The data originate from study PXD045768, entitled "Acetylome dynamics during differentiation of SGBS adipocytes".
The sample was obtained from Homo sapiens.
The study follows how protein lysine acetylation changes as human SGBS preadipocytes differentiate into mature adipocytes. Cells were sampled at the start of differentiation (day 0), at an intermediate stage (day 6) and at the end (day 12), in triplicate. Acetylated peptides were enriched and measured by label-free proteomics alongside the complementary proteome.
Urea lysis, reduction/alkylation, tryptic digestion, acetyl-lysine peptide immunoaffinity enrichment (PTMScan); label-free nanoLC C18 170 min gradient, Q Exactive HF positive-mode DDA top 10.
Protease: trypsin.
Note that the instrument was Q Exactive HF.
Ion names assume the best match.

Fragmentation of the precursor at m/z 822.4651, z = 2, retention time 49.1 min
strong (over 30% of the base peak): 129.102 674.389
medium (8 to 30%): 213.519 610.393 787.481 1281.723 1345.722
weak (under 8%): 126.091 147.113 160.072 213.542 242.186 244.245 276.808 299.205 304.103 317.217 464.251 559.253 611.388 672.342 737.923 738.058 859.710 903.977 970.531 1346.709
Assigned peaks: 126.09 = imm(K(ac)-NH3) | 129.10 = y1-H2O | 147.11 = y1 | 299.21 = b3 | 317.22 = y2 | 464.25 = y3 | 559.25 = internal PSC[+57.0215]TI | 610.39 = y5-CH4SO | 674.39 = y5 | 787.48 = y6 | 970.53 = b9 | 1281.72 = y11-CH4SO | 1345.72 = y11
Sequence: GLKPSC[+57.0215]TIIPLM[+15.9949]K[+42.0106]K [0.90]
Formula: C73H130N18O20S2 | Theoretical neutral mass: 1642.9150 Da | Mass error: +0.4 ppm | Explained intensity: 76% | Backbone bonds with an ion: 6 of 13 | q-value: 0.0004 | Source protein: Fatty acid synthase (FASN, P49327) | Taxon: Homo sapiens | Neutral mass: 1642.916 Da | Order not fixed by the main ion series: G1-K3, P4-I8, P10-L11